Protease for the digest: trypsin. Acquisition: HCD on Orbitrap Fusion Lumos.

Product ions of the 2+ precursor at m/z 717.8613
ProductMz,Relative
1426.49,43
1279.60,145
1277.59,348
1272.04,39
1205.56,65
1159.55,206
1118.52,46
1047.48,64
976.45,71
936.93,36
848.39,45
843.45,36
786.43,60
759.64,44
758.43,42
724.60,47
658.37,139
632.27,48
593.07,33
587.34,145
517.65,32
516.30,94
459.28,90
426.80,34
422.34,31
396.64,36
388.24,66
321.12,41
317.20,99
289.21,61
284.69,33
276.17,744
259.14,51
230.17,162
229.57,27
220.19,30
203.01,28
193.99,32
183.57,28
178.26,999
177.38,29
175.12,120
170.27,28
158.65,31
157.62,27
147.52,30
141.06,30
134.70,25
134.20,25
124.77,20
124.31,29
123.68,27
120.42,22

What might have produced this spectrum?
[+229.1629]-SAAGAAQGGGSDTR, near certain

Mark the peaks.
175.12 [y1+] | 230.17 [tag ion] | 259.14 [y2-NH3+] | 276.17 [y2+] | 289.21 [a1+] | 317.20 [b1+] | 388.24 [b2+] | 459.28 [b3+] | 516.30 [b4+] | 587.34 [b5+] | 632.27 [y7-NH3+] | 658.37 [b6+] | 758.43 [a7+] | 786.43 [b7+] | 843.45 [b8+] | 848.39 [y9+] | 976.45 [y11+] | 1047.48 [y12+] | 1118.52 [y13+] | 1159.55 [b12+]

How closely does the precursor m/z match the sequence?
m/z (calc) = 717.8604; error = +1.3 ppm.